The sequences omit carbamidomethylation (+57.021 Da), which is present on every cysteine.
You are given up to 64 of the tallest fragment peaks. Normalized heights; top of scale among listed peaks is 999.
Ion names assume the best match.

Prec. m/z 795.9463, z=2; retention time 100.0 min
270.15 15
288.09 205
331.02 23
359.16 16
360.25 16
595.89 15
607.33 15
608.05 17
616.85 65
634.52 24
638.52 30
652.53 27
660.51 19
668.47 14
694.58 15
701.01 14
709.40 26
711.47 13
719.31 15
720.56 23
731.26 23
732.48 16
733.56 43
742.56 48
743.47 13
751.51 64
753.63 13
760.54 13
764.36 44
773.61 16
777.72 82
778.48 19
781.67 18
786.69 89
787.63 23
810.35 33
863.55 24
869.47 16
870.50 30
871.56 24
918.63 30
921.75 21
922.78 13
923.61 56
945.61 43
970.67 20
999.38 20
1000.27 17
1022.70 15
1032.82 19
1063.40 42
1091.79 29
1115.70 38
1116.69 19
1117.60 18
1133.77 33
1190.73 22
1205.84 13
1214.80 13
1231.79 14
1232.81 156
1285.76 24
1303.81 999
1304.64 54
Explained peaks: 1303.81 (b14) | 288.09 (y3) | 1232.81 (y13) | 786.69 (p-H2O^2) | 616.85 (y13^2) | 751.51 (b16^2) | 923.61 (y10) | 1304.64 (b14+i) | 1115.70 (b12-H2O) | 1133.77 (b12) | 810.35 (y9) | 918.63 (b9) | 1285.76 (b14-H2O) | 1190.73 (b13) | 1116.69 (b12-H2O+i)
Peptide: STGLPLVLHGGTGIPTA (almost certain)
Modified residues: none
Elemental formula: C71H119N19O22
Calculated monoisotopic mass: 1589.8777 Da
Precursor error: +0.2 ppm
Matched intensity: 63%
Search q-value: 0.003
Protein match: Probable fructose-bisphosphate aldolase (fbaA, P13243)
Protein positions: 201-217
Organism: Bacillus subtilis
Peptide ends: one end was not made by the enzyme

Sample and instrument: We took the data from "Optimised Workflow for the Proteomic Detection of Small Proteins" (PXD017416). The biological source of the sample is Bacillus subtilis subsp. subtilis str. 168. Conditions of this sample: strain: 168 trp+; material: cells; extract: trypsin digest; method: LTQ Orbitrap Elite, CID. The protein sample was treated with trypsin for digestion. Acquired with CID fragmentation. Fragments were measured at unit resolution, so match them within 0.5 m/z.